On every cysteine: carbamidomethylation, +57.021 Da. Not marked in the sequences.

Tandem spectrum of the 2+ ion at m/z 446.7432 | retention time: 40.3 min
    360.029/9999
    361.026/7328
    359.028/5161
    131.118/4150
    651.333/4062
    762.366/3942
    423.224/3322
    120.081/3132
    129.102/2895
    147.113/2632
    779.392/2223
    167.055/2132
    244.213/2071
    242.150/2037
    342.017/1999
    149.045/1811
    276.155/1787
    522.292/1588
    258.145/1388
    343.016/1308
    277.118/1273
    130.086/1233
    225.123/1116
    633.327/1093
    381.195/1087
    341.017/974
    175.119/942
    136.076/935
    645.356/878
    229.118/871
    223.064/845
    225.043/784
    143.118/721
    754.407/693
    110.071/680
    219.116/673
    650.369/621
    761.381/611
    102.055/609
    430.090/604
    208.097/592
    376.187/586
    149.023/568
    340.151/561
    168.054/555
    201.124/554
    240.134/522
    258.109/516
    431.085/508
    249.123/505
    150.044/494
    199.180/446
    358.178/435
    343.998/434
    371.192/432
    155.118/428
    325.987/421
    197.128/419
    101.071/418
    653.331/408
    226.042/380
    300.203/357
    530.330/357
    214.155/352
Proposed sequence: LQEVFEK [99%]
Modifications: none; Monoisotopic mass: 891.4702 Da; Matched intensity: 40%; Taxon: Entamoeba histolytica; Precursor neutral mass: 891.472 Da
Explained peaks:
651.333 y5
762.366 y6-NH3
423.224 y3
120.081 imm. F
129.102 y1-H2O
147.113 y1
779.392 y6
242.150 b2
276.155 y2
522.292 y4
258.145 y2-H2O
130.086 y1-NH3
225.123 b2-NH3
633.327 y5-H2O
381.195 y6-H2O(2+)
761.381 y6-H2O
102.055 imm. E
376.187 int EVF
358.178 int EVF-H2O
371.192 b3
101.071 imm. Q
214.155 a2

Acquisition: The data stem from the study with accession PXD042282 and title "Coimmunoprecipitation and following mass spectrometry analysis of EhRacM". The biological source of the sample is Entamoeba histolytica HM-1:IMSS. The sample: strain: HM-1:IMSS; material: trophozoites; genotype: HA-EhRacM overexpression; treatment: DSP crosslinking; medium: BIS medium; extract: anti-HA co-immunoprecipitation eluate. Proteins were proteolysed with trypsin. What were the spectra measured on? Orbitrap Fusion Lumos.